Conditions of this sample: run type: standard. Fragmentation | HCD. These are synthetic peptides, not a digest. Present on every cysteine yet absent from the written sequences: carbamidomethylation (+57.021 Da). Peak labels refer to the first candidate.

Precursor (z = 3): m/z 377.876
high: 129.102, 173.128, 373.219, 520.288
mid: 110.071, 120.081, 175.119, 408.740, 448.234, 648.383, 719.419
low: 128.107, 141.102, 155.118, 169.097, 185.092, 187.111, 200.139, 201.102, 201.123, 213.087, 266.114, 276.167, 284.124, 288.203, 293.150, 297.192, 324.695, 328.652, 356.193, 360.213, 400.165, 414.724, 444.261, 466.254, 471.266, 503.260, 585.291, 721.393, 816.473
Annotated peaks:
175.119  y1 +R
276.167  y2 +T
373.219  y3 +P
187.111  y3²⁺
520.288  y4 +F
648.383  y5 +K
324.695  y5²⁺
719.419  y6 +A
360.213  y6²⁺
816.473  y7 +P
408.740  y7²⁺
466.254  y8²⁺ +D
201.123  b2 +TV
356.193  y3-NH3
503.260  y4-NH3
173.128  a2
141.102  int PA-CO
169.097  int PA
185.092  int DP-CO
200.139  int AK
213.087  int DP
284.124  int DPA
297.192  int PAK
444.261  int PAKF
120.081  immonium F
Candidate sequences: {"TVDPAKFPTR": "confident, 99%"}
Modifications: none; Share of listed intensity explained: 76%; Observed mass: 1130.606 Da; Order not shown by the fragments: T1-V2